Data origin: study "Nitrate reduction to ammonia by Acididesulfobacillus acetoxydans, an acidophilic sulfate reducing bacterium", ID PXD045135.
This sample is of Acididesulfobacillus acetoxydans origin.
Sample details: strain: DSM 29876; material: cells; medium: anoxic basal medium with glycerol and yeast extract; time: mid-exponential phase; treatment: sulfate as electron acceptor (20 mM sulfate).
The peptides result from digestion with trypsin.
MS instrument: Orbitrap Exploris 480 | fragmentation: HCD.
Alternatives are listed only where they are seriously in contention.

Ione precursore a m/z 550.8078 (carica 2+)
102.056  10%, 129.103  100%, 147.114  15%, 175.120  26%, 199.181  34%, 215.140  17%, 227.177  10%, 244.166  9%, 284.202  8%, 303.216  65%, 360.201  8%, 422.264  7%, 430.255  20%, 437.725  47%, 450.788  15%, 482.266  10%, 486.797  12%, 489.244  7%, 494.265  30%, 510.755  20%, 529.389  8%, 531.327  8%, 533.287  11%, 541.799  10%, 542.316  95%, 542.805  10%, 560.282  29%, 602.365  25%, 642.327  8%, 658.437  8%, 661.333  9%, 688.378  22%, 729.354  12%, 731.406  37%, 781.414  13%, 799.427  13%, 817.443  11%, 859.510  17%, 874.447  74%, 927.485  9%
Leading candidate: LIGEKAEGGAR
Match confidence: 99%
Modified residues: none
Calculated mass: 1099.5986 Da
Error: +2.2 ppm
Protein: S-adenosylmethionine:tRNA ribosyltransferase-isomerase (queA, A0A8S0WG88)
Protein's organism: Acididesulfobacillus acetoxydans
Precursor neutral mass: 1099.601 Da
Fragment matches: imm E (102.056) | y1 (175.120) | a2 (199.181) | b2 (227.177) | b3 (284.202) | y4 (360.201) | y9^2+ (437.725) | y5 (489.244) | y10^2+ (494.265) | precursor-18^2+ (541.799) | y6 (560.282) | y7 (688.378) | b8-17 (781.414) | y9 (874.447)
Probable second peptide in the scan: ELKEAIDKR (2+, m/z 551.32): y2 (303.216) | y4 (531.327) | y5 (602.365) | y6 (731.406) | b7 (799.427) | y7 (859.510)